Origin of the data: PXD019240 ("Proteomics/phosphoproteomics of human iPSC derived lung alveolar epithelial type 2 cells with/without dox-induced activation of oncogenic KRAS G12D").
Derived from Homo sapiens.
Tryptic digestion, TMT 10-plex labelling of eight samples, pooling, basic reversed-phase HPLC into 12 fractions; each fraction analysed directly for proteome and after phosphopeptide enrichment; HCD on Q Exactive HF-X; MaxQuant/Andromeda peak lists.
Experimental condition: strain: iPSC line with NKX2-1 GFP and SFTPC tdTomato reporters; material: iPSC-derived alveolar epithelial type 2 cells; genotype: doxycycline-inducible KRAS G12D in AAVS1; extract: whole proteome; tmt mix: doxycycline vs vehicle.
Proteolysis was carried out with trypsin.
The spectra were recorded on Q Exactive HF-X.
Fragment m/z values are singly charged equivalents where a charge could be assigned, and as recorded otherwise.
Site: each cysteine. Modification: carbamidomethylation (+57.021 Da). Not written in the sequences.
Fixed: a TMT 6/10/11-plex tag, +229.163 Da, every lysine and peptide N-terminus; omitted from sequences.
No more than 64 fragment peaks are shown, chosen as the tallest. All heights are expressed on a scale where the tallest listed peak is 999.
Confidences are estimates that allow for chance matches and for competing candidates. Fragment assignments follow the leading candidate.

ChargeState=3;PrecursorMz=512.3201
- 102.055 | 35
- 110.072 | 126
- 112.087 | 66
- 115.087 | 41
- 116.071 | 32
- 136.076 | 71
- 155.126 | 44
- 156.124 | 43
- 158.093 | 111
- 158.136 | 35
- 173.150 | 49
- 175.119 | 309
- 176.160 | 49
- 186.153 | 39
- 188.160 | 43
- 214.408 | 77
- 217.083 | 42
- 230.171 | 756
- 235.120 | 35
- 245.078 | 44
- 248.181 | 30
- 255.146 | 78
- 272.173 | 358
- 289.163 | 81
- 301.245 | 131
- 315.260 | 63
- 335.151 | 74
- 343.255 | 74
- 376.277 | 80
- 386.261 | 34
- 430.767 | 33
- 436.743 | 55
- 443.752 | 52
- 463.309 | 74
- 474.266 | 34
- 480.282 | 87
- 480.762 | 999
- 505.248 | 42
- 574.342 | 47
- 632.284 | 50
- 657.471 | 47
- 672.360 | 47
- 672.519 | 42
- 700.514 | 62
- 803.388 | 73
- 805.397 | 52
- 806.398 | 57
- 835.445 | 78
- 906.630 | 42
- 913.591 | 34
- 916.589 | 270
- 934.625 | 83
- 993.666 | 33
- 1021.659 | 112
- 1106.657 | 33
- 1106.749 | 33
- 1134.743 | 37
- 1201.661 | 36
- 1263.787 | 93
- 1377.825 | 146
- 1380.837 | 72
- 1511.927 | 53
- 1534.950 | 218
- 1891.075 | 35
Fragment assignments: 175.119 -> y1+ +R; 272.173 -> y2+ +P; 835.445 -> y7+; 343.255 -> b1+ +L; 700.514 -> b2+ +K; 934.625 -> b4+ +PH; 1021.659 -> b5+ +S; 1134.743 -> b6+ +L; 1263.787 -> b7+ +E; 158.093 -> y1-NH3+; 255.146 -> y2-NH3+; 315.260 -> a1+; 672.519 -> a2+; 906.630 -> a4+; 993.666 -> a5+; 1106.749 -> a6+; 1534.950 -> p+; 102.055 -> imm(E); 110.072 -> imm(H); 112.087 -> imm(R-NH3); 230.171 -> whole tag
Ranking:
1. LKPHSLEPR | 99%
Modified residues: only the fixed ones; Formula: C64[13C]8H121N17[15N]2O17; Theoretical neutral mass: 1533.9397 Da; Mass error: -0.8 ppm; Backbone bonds with an ion: 7 of 8; Protein's organism: Homo sapiens; Neutral mass: 1533.938 Da